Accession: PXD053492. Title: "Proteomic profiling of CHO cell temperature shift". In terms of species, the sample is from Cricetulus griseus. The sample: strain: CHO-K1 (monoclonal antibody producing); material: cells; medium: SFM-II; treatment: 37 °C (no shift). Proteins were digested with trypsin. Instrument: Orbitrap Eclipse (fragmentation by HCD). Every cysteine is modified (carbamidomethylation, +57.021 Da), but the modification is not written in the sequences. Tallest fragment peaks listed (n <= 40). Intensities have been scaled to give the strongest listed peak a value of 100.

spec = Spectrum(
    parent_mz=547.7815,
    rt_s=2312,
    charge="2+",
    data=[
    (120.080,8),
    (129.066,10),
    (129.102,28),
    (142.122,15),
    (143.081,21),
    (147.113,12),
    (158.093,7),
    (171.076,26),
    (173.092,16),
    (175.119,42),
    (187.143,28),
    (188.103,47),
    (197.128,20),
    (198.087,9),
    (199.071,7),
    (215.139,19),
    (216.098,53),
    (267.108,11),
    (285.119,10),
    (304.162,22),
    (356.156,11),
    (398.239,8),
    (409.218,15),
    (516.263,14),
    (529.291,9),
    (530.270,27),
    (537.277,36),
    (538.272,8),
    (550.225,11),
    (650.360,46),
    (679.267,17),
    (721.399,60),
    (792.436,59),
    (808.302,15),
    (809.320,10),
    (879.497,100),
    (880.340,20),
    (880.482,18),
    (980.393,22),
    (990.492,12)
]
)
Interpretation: NTSAAIQAYR (99%)
Chemical formula: C46H75N15O16
Calculated monoisotopic mass: 1093.5516 Da
Backbone bonds with an ion: 7 of 9
Order taken from the database: N1-T2, A8-Y9
Interpreted peaks:
721.399: y6
792.436: y7
216.098: b2
188.103: a2
650.360: y5
175.119: y1
537.277: y4
143.081: internal-AA
409.218: y3
356.156: b4-18
285.119: b3-18
198.087: b2-18
199.071: b2-17
158.093: y1-17